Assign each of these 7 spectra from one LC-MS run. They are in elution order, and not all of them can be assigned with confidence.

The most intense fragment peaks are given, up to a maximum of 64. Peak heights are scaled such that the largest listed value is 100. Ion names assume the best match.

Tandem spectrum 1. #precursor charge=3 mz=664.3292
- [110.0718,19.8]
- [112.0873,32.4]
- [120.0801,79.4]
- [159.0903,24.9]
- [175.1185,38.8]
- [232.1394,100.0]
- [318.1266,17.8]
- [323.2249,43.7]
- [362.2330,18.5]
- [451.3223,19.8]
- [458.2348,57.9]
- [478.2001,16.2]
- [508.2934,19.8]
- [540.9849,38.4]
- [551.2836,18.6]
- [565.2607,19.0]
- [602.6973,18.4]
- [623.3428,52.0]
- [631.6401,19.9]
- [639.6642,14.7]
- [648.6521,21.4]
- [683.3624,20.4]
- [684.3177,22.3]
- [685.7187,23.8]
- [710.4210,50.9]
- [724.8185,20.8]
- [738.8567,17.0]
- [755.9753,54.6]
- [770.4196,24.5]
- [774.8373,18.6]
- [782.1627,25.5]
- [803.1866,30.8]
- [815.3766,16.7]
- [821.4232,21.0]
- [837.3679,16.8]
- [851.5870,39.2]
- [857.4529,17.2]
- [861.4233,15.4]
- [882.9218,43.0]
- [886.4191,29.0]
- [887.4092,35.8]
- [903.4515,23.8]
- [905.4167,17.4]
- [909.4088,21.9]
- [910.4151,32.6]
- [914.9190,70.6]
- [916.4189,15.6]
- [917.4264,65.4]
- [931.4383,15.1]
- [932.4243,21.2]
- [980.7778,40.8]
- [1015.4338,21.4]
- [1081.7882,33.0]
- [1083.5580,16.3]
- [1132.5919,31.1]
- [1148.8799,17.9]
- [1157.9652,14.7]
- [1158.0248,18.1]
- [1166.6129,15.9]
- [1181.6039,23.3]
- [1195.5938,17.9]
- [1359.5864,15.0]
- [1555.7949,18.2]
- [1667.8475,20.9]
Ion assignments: R-NH3 immonium 112.0873, F immonium 120.0801, y1 175.1185, y2 232.1394, int. STE 318.1266, b1 362.2330, y4 458.2348, b3 623.3428, y12++ 684.3177, b4 770.4196, b5 857.4529, y8-NH3 886.4191, y8 903.4515
Call: [TMTpro]-GFNFSTESMARPEGR as its M+1 isotope 0.99
Modified residues: a TMTpro tag on the N-terminus; Intensity explained: 28%; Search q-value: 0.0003; Stretches of unproven order: F2-N3, T6-E7, S8-R11, P12-E13

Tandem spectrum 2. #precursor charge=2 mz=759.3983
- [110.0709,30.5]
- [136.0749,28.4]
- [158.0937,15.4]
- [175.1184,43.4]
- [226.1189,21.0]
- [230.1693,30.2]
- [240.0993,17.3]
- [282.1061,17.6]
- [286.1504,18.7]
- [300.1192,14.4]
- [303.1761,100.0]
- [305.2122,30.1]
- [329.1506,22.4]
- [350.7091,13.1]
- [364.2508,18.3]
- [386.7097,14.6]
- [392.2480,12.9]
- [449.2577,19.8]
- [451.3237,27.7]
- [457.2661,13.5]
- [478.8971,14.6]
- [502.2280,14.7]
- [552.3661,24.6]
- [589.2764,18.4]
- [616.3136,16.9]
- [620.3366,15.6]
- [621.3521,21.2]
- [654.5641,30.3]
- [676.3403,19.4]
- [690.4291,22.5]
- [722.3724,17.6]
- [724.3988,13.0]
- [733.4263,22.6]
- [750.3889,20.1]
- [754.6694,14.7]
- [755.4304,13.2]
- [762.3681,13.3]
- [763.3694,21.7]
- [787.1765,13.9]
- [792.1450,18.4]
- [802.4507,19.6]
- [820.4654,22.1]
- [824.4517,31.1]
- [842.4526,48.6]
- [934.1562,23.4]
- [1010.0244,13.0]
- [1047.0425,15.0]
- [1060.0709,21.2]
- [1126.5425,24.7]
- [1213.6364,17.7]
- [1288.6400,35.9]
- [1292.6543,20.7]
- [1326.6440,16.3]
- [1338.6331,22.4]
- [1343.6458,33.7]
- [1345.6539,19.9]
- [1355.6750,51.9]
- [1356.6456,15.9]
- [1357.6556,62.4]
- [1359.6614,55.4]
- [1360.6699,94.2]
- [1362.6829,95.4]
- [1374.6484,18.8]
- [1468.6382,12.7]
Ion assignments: Y immonium 136.0749, y1-NH3 158.0937, y1 175.1184, y2-NH3 286.1504, y2 303.1761, intact tag 305.2122, a1 364.2508, b1 392.2480, int. PFEQ 502.2280, y5 676.3403, p-H2O++ 750.3889, b4 755.4304, y6 763.3694, b5-H2O 824.4517, b5 842.4526, y9 1126.5425, b9-NH3 1326.6440
Call: [TMTpro]-SYSLSPFEQR 0.99
Modified residues: a TMTpro tag on the N-terminus; Intensity explained: 29%; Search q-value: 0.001; Stretches of unproven order: Y2-L4, P6-E8

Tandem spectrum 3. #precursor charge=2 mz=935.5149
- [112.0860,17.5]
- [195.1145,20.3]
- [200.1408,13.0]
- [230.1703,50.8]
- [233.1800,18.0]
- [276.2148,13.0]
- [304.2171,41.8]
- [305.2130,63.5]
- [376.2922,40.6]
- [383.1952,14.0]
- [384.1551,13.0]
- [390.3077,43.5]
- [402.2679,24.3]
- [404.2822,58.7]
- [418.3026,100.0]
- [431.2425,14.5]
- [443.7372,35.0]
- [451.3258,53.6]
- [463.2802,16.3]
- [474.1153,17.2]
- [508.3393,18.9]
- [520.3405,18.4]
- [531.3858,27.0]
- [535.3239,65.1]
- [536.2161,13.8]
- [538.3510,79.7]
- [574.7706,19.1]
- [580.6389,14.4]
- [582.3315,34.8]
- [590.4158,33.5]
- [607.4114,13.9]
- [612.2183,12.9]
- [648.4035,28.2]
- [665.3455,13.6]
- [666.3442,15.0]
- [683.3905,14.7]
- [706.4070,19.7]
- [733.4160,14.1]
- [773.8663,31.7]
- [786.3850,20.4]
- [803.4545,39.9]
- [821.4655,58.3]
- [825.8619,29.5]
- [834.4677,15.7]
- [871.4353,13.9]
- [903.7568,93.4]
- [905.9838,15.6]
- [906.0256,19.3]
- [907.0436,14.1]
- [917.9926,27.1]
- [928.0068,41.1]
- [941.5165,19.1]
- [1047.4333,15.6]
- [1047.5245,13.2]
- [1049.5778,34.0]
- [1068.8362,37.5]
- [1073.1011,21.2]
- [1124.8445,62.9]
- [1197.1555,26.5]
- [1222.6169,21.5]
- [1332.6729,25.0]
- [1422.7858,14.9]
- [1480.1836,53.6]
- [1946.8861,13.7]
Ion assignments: intact tag 305.2130, a1 376.2922, b1 404.2822, y2-H2O 520.3405, b2 535.3239, y2 538.3510, b3 648.4035, y4-H2O 706.4070, y5-H2O 803.4545, y5 821.4655, b5 834.4677, y9 1222.6169, b10 1332.6729
Call: [TMTpro]-VMLGETNPADSK[TMTpro] 0.99
Modified residues: a TMTpro tag on the N-terminus and a TMTpro tag on K12; Intensity explained: 28%; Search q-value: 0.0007; Stretches of unproven order: G4-E5, T6-N7, P8-D10, S11-K12

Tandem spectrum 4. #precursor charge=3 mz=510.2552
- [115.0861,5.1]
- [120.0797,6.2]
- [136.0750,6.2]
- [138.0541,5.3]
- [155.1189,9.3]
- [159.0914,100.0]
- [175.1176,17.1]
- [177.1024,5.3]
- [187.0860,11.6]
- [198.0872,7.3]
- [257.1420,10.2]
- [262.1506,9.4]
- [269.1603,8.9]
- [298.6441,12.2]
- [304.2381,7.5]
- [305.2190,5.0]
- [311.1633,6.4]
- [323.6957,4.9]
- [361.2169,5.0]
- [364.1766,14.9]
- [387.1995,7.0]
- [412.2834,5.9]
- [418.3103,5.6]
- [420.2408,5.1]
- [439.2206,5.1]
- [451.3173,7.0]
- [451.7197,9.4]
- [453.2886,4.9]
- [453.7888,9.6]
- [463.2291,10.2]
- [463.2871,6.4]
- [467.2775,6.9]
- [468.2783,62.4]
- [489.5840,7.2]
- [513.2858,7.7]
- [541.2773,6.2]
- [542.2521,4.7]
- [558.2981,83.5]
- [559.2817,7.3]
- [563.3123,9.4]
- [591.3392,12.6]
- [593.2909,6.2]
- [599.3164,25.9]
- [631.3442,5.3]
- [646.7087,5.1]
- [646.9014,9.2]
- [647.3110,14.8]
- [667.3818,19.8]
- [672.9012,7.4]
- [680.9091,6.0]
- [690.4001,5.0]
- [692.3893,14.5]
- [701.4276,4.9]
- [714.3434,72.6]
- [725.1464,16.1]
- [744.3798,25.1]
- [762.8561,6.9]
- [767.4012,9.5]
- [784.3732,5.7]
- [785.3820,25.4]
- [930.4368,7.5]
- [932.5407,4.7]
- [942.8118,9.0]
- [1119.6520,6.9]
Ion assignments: Y immonium 136.0750, W immonium 159.0914, y1 175.1176, int. NT[Dehydrated] 198.0872, y2 262.1506, y3 361.2169, y6-NH3++ 364.1766, b1 468.2783, y5-NH3 541.2773, y5 558.2981, b2 599.3164, b3 714.3434, y6 744.3798, b4 785.3820, y8 930.4368
Call: [TMTpro]-YMDAWNT[Dehydrated]VSR 0.85
Modified residues: a TMTpro tag on the N-terminus and dehydration on T7; Intensity explained: 55%; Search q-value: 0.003; Stretches of unproven order: N6-T7

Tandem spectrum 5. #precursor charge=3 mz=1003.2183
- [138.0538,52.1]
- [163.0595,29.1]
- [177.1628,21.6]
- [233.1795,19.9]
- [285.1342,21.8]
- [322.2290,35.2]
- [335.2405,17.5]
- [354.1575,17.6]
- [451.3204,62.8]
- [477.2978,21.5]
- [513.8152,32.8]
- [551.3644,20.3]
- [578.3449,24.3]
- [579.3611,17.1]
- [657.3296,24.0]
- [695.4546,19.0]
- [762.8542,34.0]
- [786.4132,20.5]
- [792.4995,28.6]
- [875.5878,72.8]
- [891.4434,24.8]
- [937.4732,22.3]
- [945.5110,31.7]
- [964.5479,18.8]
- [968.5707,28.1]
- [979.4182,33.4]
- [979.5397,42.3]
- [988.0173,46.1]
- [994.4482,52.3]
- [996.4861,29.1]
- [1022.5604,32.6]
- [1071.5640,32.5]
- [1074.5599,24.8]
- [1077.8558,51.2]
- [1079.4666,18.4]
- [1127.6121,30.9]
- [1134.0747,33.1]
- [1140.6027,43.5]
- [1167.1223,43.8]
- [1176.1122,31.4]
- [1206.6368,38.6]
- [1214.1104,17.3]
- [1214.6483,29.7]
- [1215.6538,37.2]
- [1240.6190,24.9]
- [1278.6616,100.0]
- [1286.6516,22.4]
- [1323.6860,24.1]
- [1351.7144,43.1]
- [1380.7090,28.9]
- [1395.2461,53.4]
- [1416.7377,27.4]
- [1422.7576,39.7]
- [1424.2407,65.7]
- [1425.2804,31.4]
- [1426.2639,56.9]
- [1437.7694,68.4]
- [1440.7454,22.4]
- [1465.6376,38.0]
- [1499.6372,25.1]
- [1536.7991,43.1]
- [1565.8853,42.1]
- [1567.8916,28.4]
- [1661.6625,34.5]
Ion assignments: y1 451.3204, b2 477.2978, b3 578.3449, b8 1071.5640, y11 1565.8853
Call: [TMTpro]-ATTPPNQGRPDSPVYANLQELK[TMTpro] as its M+3 isotope 0.30

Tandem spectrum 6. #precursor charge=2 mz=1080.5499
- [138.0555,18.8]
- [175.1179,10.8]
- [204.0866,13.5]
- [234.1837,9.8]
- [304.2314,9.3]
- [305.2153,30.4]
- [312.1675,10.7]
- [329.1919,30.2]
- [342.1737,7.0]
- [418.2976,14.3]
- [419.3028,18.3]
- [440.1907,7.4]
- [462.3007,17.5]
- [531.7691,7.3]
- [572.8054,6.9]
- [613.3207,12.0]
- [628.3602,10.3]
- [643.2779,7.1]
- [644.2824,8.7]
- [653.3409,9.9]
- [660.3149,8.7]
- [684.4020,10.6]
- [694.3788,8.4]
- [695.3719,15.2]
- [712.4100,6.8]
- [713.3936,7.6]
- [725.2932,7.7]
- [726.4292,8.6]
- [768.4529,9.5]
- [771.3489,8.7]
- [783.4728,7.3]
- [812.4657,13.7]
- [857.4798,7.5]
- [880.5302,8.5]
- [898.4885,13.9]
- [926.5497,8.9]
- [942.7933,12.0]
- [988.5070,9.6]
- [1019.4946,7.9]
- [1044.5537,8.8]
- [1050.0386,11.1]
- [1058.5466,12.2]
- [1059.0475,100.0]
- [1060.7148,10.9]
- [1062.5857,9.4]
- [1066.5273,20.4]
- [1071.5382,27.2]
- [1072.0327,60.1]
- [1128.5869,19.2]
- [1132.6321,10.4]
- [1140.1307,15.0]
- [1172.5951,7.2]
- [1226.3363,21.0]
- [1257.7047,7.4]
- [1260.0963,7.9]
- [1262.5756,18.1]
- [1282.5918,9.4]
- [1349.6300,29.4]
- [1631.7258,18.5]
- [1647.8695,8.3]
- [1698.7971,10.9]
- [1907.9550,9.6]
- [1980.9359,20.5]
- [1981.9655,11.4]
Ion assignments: y1 175.1179, intact tag 305.2153, y3-NH3 312.1675, y3 329.1919, b3-NH3 694.3788, y8 726.4292, y9 857.4798, y10 988.5070
Call: [TMTpro]-RSYVSSGEMMVGGLAPGR as its M+2 isotope 0.75

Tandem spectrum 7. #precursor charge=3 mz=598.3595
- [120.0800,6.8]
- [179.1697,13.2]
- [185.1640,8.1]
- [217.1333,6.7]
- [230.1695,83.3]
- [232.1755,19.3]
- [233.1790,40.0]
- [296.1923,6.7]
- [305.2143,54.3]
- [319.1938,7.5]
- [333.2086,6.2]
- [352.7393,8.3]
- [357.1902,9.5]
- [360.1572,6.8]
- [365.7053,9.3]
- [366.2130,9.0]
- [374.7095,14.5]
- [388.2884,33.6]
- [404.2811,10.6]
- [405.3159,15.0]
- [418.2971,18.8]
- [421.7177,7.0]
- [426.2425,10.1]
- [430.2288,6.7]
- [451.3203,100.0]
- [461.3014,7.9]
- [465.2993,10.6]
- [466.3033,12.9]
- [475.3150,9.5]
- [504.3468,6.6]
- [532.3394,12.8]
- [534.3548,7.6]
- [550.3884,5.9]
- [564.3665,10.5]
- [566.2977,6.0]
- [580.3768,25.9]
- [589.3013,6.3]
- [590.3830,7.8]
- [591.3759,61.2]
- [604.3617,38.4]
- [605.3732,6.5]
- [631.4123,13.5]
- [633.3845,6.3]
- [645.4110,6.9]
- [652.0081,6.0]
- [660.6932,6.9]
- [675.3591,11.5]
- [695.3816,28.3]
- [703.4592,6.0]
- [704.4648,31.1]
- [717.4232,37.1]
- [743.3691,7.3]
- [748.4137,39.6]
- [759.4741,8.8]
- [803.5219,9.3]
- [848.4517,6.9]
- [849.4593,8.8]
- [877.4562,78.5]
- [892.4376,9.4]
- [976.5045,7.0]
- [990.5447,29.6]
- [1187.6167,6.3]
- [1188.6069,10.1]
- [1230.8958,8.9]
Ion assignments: y3++ 296.1923, intact tag 305.2143, y4++ 352.7393, b1 418.2971, y1 451.3203, y2 534.3548, y3 591.3759, b3 633.3845, y4 704.4648, b4 748.4137, y5 803.5219, a5 849.4593, b5 877.4562, b6 990.5447
Call: [TMTpro]-LSQDEIVLGT[Dehydrated]K[TMTpro] 0.90
Modified residues: a TMTpro tag on the N-terminus, dehydration on T10 and a TMTpro tag on K11; Intensity explained: 41%; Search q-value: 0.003; Stretches of unproven order: S2-Q3

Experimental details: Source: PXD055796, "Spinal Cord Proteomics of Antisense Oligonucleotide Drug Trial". Sample source (organism): Homo sapiens. Sample details: run type: fraction series; material: spinal cord tissue; extract: high-pH reversed-phase peptide fraction; fraction: 86. Protein digestion was performed with trypsin. Acquisition details: instrument Orbitrap Astral, fragmentation HCD.